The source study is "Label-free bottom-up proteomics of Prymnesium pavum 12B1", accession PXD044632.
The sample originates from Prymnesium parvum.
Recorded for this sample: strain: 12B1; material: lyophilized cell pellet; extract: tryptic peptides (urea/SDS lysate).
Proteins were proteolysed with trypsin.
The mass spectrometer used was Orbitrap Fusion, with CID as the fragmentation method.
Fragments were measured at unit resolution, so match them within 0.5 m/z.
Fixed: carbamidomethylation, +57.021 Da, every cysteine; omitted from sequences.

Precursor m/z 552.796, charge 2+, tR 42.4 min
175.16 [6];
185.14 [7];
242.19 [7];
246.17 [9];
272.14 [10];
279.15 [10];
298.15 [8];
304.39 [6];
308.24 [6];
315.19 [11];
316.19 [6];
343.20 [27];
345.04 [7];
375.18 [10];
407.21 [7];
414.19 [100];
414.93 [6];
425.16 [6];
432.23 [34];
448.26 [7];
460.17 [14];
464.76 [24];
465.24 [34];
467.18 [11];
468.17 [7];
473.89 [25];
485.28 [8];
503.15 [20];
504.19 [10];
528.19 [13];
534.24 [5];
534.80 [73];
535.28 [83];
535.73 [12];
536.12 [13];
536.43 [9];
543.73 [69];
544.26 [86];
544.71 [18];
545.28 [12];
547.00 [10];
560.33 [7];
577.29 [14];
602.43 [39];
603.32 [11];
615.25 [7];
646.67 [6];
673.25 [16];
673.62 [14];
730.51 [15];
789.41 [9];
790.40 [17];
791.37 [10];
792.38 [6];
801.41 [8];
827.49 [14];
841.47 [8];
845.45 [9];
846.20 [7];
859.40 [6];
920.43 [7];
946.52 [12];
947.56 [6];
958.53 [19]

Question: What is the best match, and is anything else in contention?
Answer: {"ASTDGAGLSVVK": 0.99}

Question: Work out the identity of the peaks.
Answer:
242.19,b3-H2O
246.17,y2
375.18,b4
414.19,b5-H2O
432.23,b5 or y4
473.89,y10²⁺
485.28,b6-H2O
503.15,b6
544.26,parent-H2O²⁺
560.33,b7
602.43,y6
603.32,y6 M+1
673.62,y7
730.51,y8
827.49,y9-H2O
841.47,b10-H2O
845.45,y9
859.40,b10
946.52,y10
947.56,y10 M+1
958.53,b11

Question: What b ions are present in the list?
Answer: b4, b6, b7, b10 and b11.

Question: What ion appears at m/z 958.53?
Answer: m/z 958.53 corresponds to b11, i.e. the first 11 residues (ASTDGAGLSVV), charge 1+.

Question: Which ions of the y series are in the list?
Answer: y2, y6, y7, y8, y9 and y10.